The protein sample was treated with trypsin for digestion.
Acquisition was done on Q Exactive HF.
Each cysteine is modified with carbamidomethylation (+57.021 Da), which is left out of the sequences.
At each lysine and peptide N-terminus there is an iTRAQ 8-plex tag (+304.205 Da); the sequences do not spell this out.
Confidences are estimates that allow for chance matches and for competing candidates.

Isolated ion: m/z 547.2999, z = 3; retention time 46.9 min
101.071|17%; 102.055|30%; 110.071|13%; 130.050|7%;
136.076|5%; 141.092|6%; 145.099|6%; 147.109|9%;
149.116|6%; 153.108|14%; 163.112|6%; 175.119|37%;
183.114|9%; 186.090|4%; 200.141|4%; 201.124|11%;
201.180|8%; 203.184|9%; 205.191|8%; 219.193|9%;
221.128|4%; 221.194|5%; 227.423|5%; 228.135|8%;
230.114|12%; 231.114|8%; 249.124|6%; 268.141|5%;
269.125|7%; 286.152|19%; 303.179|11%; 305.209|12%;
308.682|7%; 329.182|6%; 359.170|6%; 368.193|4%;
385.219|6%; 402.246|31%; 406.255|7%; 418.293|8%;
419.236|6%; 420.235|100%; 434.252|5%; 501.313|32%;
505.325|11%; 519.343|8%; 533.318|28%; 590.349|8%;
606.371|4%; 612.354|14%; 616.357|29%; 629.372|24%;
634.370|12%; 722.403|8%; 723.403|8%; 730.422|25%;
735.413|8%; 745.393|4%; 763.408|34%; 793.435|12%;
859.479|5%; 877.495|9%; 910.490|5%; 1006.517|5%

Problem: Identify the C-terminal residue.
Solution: R (arginine).

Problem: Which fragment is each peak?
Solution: y1+ +R at 175.12, y2+ +Q at 303.18, y3+ +V at 402.25, y4+ +V at 501.31, y5+ +Q at 629.37, y6+ +T at 730.42, y7+ +F at 877.50, y8+ +E at 1006.52, b1+ +D at 420.24, b2+ +L at 533.32, b3+ +T at 634.37, b4+ +E at 763.41, b5+ +F at 910.49, y2-NH3+ at 286.15, y3-NH3+ at 385.22, y5-NH3+ at 612.35, y7-H2O+ at 859.48, b3-H2O+ at 616.36, b4-H2O+ at 745.39, a2+ at 505.33, a3+ at 606.37, internal-QV-CO at 200.14, internal-FT-CO at 221.13, internal-QV at 228.14, internal-TQ at 230.11, internal-FT-H2O at 231.11, internal-FT at 249.12, internal-TQV at 329.18, immonium Q at 101.07, immonium E at 102.06

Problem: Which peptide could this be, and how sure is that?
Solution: DLTEFTQVVQR [confident, 99%]

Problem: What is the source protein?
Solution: BSD domain-containing protein (A0A8C2N8L9), residues 67 to 77 (other genes whose proteins hold it: 3).